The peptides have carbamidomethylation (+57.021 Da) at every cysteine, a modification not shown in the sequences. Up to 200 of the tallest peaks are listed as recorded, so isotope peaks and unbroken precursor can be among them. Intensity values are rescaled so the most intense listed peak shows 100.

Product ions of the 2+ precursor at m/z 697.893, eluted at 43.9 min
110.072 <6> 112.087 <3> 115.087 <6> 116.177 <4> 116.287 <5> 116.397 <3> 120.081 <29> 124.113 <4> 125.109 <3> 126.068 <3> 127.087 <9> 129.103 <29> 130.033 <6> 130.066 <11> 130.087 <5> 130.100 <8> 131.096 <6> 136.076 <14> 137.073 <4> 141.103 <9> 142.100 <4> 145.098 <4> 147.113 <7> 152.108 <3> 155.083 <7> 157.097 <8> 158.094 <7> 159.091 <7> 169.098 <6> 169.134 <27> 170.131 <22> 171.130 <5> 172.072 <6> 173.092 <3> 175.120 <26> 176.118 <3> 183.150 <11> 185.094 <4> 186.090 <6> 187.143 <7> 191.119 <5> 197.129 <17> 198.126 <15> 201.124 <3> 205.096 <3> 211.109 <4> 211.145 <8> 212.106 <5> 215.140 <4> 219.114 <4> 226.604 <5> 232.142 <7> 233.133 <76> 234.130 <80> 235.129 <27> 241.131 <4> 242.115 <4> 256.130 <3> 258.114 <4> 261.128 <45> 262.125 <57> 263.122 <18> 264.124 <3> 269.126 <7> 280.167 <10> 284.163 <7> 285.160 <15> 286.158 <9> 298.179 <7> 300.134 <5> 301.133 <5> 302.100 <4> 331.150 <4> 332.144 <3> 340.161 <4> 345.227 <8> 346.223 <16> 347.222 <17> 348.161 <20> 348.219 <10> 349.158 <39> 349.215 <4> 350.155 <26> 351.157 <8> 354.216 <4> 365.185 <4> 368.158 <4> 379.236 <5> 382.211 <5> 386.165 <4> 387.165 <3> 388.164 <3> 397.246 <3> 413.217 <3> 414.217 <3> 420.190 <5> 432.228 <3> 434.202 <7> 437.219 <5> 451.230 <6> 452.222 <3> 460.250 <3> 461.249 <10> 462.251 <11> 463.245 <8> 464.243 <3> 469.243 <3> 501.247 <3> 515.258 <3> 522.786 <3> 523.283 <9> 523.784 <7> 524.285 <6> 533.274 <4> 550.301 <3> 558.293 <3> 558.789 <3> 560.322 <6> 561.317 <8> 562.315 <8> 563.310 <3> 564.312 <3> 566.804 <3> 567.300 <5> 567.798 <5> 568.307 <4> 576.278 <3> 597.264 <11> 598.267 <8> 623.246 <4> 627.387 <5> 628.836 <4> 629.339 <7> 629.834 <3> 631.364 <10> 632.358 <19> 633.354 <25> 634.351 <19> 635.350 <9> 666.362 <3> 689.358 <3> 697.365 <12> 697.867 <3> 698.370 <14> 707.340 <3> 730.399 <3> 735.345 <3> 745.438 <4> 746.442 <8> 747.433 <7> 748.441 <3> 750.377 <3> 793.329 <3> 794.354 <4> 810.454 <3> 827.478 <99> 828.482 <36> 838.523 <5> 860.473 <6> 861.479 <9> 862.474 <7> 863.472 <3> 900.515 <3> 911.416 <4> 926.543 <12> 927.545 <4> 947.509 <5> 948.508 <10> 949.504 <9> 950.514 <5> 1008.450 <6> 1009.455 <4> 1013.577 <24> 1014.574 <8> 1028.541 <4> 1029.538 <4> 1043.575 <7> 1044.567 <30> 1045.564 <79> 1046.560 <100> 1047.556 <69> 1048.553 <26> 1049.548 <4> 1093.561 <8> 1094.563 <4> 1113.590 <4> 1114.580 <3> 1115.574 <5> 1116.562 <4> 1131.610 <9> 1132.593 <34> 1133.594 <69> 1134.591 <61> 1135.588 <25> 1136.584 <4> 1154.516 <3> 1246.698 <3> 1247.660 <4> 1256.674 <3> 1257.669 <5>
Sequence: GNPLSVPVGGATLGR
Match probability: 90%
Close rivals: none
Modifications: none
Explained intensity: 13%
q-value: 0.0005
Taxon: Arabidopsis thaliana
Observed mass: 1393.771 Da
Specificity: one end was not made by the enzyme
Fragment assignments:
112.087 imm. R-NH3
158.094 y1-NH3
172.072 b2
175.120 y1
232.142 y2
241.131 a3
269.126 b3
345.227 y3
354.216 a4
365.185 b4-NH3
382.211 b4
451.230 b5-H2O
452.222 b5-NH3
469.243 b5
550.301 b6-H2O
810.454 y9-NH3
827.478 y9
828.482 y9 isotope
860.473 b10-H2O
926.543 y10
927.545 y10 isotope
1013.577 y11
1014.574 y11 isotope

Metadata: Sampled organism(s): Arabidopsis thaliana. Experimental condition: strain: Col-0; genotype: wild type; treatment: 15N metabolic labelling. enzyme=trypsin. Acquisition details: instrument Orbitrap Exploris 240, fragmentation HCD.